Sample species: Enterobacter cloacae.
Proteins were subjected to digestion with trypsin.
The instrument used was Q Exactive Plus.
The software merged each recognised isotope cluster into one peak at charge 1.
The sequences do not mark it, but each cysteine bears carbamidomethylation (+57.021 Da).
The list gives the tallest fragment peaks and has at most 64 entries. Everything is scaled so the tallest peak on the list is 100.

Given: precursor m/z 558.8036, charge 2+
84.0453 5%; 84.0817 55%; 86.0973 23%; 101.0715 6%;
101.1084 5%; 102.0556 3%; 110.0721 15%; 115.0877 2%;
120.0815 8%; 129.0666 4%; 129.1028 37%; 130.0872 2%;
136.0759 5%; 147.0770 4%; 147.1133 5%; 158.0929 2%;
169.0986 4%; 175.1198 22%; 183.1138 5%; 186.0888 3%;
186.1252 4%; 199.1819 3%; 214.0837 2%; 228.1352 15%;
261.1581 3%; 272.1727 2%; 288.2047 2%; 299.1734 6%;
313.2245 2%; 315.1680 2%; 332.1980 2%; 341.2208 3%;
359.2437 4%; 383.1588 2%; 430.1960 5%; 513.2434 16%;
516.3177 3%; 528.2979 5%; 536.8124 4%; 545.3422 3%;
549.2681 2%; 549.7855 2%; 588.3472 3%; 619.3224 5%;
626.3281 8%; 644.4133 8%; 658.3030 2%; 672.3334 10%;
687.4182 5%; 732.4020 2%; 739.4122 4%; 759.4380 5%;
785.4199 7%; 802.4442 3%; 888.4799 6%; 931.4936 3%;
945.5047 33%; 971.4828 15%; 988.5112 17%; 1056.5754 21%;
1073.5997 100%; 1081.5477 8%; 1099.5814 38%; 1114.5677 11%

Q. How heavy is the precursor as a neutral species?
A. The value is 1115.593 Da, the product of (m/z − 1.00728) and 2.

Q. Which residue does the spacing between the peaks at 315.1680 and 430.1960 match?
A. Here the gap is 115.0280, a match for aspartate (D) with its residue mass of 115.0269.

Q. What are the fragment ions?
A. 175.1198 y(1); 288.2047 y(2); 588.3472 y(4); 687.4182 y(5); 802.4442 y(6); 931.4936 y(7); 988.5112 y(8); 186.1252 b(2); 315.1680 b(3); 430.1960 b(4); 658.3030 b(6); 158.0929 y(1)-NH3; 785.4199 y(6)-NH3; 971.4828 y(8)-NH3; 169.0986 b(2)-NH3; 101.1084 a(1); 84.0453 immonium E-H2O; 84.0817 immonium K-NH3; 86.0973 immonium L/I; 102.0556 immonium E

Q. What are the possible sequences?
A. KGEDVEK(+43.01)LR, good, 90%

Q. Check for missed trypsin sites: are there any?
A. 1, after K1.